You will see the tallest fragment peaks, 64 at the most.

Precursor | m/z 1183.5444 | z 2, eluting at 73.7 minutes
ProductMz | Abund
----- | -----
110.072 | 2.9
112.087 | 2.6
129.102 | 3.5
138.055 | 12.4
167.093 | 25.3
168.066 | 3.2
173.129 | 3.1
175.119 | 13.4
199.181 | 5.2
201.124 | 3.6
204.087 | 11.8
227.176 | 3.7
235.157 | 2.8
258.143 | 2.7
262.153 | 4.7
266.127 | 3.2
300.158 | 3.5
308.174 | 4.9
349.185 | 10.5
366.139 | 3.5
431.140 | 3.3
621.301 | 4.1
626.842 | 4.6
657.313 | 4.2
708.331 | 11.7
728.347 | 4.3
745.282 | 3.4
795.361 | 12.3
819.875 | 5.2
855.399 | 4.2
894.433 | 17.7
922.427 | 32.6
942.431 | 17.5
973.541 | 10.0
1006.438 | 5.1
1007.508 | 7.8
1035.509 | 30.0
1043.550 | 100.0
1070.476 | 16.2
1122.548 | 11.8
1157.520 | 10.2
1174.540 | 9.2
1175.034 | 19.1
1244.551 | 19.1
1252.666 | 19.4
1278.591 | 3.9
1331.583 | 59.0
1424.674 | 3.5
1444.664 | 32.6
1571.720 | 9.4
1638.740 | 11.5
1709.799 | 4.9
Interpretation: LLEGEDAH(+57.02)LSSSQFSSGSQSSR
Certainty: probable, 90%
Close rivals: none in contention
Molecular formula: C96H152N30O40; Monoisotopic mass: 2365.0782 Da; Matched intensity: 66%; Backbone bonds with an ion: 15 of 21; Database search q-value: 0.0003; Protein match: Keratin, type I cytoskeletal 14 (KRT14, P02533); Protein positions: 418-439; Taxon: Homo sapiens; Observed mass: 2365.074 Da; Residues whose order the peaks leave open: E3-D6, G17-Q19
Annotated peaks: 175.119 = y1; 262.153 = y2; 349.185 = y3; 621.301 = y6; 708.331 = y7; 795.361 = y8; 942.431 = y9; 1070.476 = y10; 1157.520 = y11; 1244.551 = y12; 1331.583 = y13; 1444.664 = y14; 1638.740 = y15; 819.875 = y15++; 1709.799 = y16; 855.399 = y16++; 227.176 = b2; 657.313 = b6; 728.347 = b7; 922.427 = b8; 1035.509 = b9; 1122.548 = b10; 1424.674 = b13; 1571.720 = b14; 1278.591 = b12-H2O; 199.181 = a2; 894.433 = a8; 1174.540 = precursor-H2O++; 1175.034 = precursor-NH3++; 173.129 = int LS-CO; 201.124 = int LS; 266.127 = int AH(+57.02); 300.158 = int LEG; 308.174 = int H(+57.02)L; 431.140 = int EGED; 110.072 = imm. H; 112.087 = imm. R-NH3

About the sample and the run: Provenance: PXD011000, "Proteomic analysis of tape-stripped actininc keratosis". The sample is from Homo sapiens. Sample details: material: skin stratum corneum (tape strip); clinical group: actinic keratosis lesion. Protease: trypsin. Spectra were acquired by HCD fragmentation; the instrument was Q Exactive.